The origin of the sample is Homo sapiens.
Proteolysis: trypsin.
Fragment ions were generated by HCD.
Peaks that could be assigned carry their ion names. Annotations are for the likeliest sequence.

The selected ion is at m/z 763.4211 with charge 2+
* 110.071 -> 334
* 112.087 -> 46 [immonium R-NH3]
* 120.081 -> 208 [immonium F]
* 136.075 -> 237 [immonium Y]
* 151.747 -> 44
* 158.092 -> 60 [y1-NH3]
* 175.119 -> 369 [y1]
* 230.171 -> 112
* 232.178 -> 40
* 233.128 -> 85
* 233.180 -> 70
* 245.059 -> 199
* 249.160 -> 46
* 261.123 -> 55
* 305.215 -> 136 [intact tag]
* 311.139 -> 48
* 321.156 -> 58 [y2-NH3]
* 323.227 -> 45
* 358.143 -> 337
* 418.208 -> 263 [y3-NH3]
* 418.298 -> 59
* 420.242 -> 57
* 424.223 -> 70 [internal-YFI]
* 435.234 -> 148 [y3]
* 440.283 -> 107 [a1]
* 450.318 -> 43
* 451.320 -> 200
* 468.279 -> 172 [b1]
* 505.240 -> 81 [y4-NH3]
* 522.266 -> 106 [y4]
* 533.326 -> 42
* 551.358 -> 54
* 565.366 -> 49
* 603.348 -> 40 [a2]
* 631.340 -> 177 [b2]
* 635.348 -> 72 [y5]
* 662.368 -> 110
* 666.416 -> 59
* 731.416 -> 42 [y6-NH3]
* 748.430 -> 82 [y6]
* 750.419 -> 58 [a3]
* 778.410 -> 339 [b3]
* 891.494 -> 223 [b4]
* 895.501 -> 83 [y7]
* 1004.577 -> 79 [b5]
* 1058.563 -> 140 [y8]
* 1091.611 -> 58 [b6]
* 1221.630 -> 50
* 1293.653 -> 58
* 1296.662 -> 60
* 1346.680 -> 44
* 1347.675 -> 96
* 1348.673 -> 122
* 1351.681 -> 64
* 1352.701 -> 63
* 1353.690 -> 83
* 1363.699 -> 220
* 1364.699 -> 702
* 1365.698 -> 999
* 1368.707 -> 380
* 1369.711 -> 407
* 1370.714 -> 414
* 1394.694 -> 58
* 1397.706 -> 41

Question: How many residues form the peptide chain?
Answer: Its length is 9 residues.

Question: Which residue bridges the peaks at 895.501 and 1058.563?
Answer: The gap comes to 163.062. The residue that fits is tyrosine (Y), residue mass 163.063.

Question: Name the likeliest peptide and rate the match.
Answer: [+304.2071]-YYFILSPYR (99%)

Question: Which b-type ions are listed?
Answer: b1, b2, b3, b4, b5 and b6.

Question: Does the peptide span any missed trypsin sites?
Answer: The peptide contains none.

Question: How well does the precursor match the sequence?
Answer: Theoretical m/z 763.4223; mass error -1.6 ppm.

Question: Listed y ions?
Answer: y1, y3, y4, y5, y6, y7 and y8.